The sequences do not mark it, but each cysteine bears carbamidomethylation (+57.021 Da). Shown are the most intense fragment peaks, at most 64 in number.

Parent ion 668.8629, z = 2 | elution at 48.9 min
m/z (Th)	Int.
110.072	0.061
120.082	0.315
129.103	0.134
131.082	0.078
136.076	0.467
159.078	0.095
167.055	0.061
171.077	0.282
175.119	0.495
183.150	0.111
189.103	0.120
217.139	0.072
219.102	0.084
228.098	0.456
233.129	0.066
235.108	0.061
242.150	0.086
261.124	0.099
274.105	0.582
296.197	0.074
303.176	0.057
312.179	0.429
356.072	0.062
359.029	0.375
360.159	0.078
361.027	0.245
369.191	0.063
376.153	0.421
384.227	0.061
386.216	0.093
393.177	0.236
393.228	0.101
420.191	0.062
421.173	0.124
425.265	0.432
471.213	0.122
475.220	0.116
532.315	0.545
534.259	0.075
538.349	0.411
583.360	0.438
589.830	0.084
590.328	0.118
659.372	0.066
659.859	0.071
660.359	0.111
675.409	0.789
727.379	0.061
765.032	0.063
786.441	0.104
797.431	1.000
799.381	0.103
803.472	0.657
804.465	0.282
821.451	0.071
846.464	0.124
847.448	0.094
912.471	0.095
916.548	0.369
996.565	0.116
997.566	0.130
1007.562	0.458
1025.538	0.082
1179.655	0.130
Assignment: SAN(deam)FLQHLLHR
Match confidence: 99%
Alternatives: -
Modified residues: deamidation on N3 | Monoisotopic mass: 1335.7048 Da | Matched intensity: 48% | Bonds covered: 9 of 10 | Taxon: Homo sapiens | Neutral mass: 1335.711 Da
Matched peaks: H immonium 110.07; F immonium 120.08; a2 131.08; b2 159.08; y1 175.12; int LQ 242.15; b3 274.11; y2 312.18; a4 393.18; b4 421.17; y3 425.27; y8²⁺ 532.32; b5 534.26; y4 538.35; y9²⁺ 589.83; y9²⁺ M+1 590.33; precursor-H2O²⁺ 659.86; precursor-NH3²⁺ 660.36; y5 675.41; y6-NH3 786.44; b7 799.38; y6 803.47; b8 912.47; y7 916.55; b9 1025.54

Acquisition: The sample was sourced from Homo sapiens. Enzyme: trypsin. Ions fragmented via HCD.